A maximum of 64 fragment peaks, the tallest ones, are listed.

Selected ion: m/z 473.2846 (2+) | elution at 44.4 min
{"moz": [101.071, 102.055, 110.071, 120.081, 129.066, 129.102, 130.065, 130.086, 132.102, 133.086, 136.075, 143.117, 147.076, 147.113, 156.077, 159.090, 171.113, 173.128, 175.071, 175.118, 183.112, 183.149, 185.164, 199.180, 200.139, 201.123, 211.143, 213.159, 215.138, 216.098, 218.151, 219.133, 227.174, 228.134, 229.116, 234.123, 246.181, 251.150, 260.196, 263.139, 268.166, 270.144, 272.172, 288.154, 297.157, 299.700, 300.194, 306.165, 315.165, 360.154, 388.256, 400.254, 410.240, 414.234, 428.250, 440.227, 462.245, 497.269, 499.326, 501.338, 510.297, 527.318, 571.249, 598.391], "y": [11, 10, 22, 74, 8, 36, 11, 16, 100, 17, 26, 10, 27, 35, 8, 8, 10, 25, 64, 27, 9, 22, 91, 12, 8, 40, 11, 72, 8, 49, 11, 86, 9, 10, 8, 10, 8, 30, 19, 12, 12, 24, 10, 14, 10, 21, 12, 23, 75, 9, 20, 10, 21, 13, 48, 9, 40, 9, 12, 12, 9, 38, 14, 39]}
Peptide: LVSQVISSL (near certain, 99%)
PTMs: none | Molecular formula: C42H76N10O14 | Bond coverage: 7 of 8 | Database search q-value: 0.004 | Neutral mass: 944.555 Da | Peptide ends: one end was not made by the enzyme | Residues the ladder does not order: L1-V2
Assignments:
y1 +L 132.102
y2 +S 219.133
y3 +S 306.165
b2 +LV 213.159
b3 +S 300.194
b4 +Q 428.250
b5 +V 527.318
y2-H2O 201.123
y3-H2O 288.154
b4-H2O 410.240
a2 185.164
a4 400.254
a5 499.326
int(VSQ-H2O) 297.157
int(VSQ) 315.165
int(VSQV) 414.234
immonium Q 101.071

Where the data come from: Sample from Arabidopsis thaliana. Sample conditions: material: anthers; time: flower stage 12-15; genotype: wild type; extract: anti-FLAG immunoprecipitation. Digestion enzyme: trypsin. The measurements used LTQ as the mass spectrometer and HCD for fragmentation.